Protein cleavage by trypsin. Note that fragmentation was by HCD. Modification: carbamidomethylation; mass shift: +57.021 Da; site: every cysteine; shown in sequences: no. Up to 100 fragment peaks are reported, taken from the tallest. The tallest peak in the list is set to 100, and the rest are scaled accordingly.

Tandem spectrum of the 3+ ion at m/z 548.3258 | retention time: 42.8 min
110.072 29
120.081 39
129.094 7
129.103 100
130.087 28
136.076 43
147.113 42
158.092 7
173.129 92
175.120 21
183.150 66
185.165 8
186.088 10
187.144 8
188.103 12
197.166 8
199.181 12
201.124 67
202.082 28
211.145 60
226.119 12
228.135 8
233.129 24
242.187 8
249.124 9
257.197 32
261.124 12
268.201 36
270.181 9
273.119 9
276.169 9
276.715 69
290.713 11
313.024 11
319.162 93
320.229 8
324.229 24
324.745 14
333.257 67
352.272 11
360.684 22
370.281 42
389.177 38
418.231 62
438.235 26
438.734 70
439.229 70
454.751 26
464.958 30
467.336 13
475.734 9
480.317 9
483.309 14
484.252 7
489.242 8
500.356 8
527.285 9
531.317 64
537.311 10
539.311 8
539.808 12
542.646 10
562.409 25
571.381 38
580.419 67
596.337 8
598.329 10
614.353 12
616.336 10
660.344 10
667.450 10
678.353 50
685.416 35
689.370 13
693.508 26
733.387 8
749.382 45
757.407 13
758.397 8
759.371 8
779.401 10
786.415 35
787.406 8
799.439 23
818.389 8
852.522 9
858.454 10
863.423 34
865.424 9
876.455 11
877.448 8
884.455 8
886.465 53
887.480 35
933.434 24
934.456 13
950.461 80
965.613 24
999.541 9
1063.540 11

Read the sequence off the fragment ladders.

Taking the precursor at m/z 548.3258 with its charge of 3+, we get a neutral mass of 1641.956 Da.

From a start of water plus a proton (19.018), the y ions read from the C-terminal end:
y1 147.113: +128.095 = K
y3 319.162: +172.049 = a gap that fits D + G (order open)
y4 418.231: +99.069 = V
y5 531.317: +113.086 = L/I
y6 678.353: +147.036 = M(+15.99)
y7 749.382: +71.029 = A
y8 863.423: +114.041 = N
y9 950.461: +87.038 = S
y10 1063.540: +113.079 = L/I
From the final y ion to the full peptide (MH+): 579.42 = a gap, not read here

The b series goes from the N-terminus, and its starting value is a proton (1.007):
b2 257.197: +256.190 = a mass that would fit K + K
b3 370.281: +113.084 = L/I
b4 467.336: +97.055 = P
b5 580.419: +113.083 = L/I
b6 693.508: +113.089 = L/I
b(n) 965.613: +272.105 = a gap, not read here

These singly charged ions give only part of the sequence: <256.190>LPLLSNAM(+15.99)LV<172.049>K. L is written for L/I.

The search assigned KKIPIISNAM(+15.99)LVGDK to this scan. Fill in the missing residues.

Gap 256.190 -> KK (256.190)
Gap 172.049 -> GD (172.048)
Its calculated mass is 1641.949 Da, and the precursor gives 1641.956.

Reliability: confident
Marked peaks:
y1 147.113
y3 319.162
y4 418.231
y5 531.317
y6 678.353
y7 749.382
y8 863.423
y9 950.461
y9++ 475.734
y10 1063.540
b2 257.197
b2++ 129.103
b3 370.281
b4 467.336
b5 580.419
b5++ 290.713
b6 693.508
b9 965.613
b9++ 483.309
y1-NH3 130.087
y6-CH4SO 614.353
y6-H2O 660.344
y9-CH4SO 886.465
y9-NH3 933.434
y10-CH4SO 999.541
b3-H2O 352.272
b5-H2O 562.409
precursor-NH3+++ 542.646
internal-LVG 270.181
internal-SNA 273.119
internal-IPI 324.229
internal-PIISNA 596.337